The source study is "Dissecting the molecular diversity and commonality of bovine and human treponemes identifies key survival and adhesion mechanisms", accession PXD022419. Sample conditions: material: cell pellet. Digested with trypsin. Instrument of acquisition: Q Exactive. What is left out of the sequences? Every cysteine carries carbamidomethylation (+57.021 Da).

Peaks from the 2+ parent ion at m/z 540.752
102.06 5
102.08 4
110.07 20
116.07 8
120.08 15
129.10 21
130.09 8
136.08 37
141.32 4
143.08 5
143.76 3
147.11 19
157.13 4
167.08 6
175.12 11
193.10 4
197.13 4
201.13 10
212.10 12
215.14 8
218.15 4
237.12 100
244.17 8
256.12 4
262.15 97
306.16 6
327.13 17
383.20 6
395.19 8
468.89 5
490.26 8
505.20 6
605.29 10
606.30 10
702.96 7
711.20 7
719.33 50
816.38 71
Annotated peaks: 136.08 -> immonium Y; 175.12 -> y1; 212.10 -> internal PN; 237.12 -> a2; 262.15 -> y2; 327.13 -> internal PND; 490.26 -> y4; 605.29 -> y5; 719.33 -> y6; 816.38 -> y7
Peptide: TYPNDLDSR
Confidence: high
PTMs: none
Molecular formula: C45H69N13O18
Calculated monoisotopic mass: 1079.4884 Da
Bond coverage: 6 of 8
From protein: Tetratricopeptide repeat protein (FUT82_15070, A0A0B7GWD4)
Neutral mass: 1079.489 Da
Stretches of unproven order: T1-Y2, L6-D7